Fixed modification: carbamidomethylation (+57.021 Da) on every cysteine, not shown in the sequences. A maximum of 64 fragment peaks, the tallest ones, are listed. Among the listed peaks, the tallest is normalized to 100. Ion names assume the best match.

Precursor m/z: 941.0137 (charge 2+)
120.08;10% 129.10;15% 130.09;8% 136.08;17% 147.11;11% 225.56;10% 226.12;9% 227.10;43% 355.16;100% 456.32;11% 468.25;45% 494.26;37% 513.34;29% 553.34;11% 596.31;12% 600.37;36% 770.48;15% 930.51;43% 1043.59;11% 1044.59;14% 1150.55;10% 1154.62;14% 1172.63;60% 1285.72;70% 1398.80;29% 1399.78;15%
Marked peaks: y1 +K 147.11 | y4 +PVL 456.32 | y5 +G 513.34 | y6 +S 600.37 | y8 +GL 770.48 | y9 +C 930.51 | y10 +L 1043.59 | y11 +E 1172.63 | y12 +I 1285.72 | y13 +I 1398.80 | b3 +GAP 226.12 | b4 +E 355.16 | b6 +QI 596.31 | y1-H2O 129.10 | y1-NH3 130.09 | y11-H2O 1154.62 | b11-H2O 1150.55 | internal-PE 227.10 | internal-PEQI 468.25
Top candidate: GAPEQIIELCGLSGPVLK
Confidence: 0.99
Runners-up: n/a
Modified residues: only the fixed ones; Theoretical neutral mass: 1880.0077 Da; Precursor mass error: +2.7 ppm; Cleavages seen: 12 of 17; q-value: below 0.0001; From protein: Plasma membrane ATPase (LOC101247697, A0A3Q7J3K8); Residues: 427-444; Species: Solanum lycopersicum; Observed mass: 1880.013 Da; Order not fixed by the main ion series: G1-P3, G11-L12, P15-L17

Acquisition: Species sampled: Solanum lycopersicum. Sample details: strain: Micro-Tom; material: stamens from 10 mm floral buds. Proteins were proteolysed with trypsin. Instrument: Q Exactive.